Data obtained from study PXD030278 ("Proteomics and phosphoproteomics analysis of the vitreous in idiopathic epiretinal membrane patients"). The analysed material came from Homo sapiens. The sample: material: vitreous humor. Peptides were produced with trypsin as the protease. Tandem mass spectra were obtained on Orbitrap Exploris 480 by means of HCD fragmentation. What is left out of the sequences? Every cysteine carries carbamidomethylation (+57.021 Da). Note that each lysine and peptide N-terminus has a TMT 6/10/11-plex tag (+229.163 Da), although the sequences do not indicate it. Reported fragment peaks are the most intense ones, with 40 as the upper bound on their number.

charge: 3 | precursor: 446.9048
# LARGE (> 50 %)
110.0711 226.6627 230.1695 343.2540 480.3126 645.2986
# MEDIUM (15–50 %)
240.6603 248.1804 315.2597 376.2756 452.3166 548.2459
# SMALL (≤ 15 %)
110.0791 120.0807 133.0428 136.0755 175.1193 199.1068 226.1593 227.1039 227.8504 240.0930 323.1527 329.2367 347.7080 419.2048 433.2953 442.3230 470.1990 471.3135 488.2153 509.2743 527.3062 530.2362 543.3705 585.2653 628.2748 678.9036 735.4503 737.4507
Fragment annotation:
| m/z | ion |
|---|---|
| 645.2986 | y5 |
| 480.3126 | b2 |
| 343.2540 | b1 |
| 110.0711 | immonium H |
| 230.1695 | tag ion |
| 240.6603 | b2^2 |
| 452.3166 | a2 |
| 315.2597 | a1 |
| 548.2459 | y4 |
| 323.1527 | y5^2 |
| 347.7080 | b4^2 |
| 120.0807 | immonium F |
| 175.1193 | y1 |
| 199.1068 | int PE-CO |
| 419.2048 | y3 |
| 628.2748 | y5-NH3 |
| 227.1039 | int PE |
| 530.2362 | y4-H2O |
Suggested sequence: LHVDPEN[-17.0265]FR
Confidence: leaning
Lower-ranked matches: n/a
Precursor neutral mass: 1337.693 Da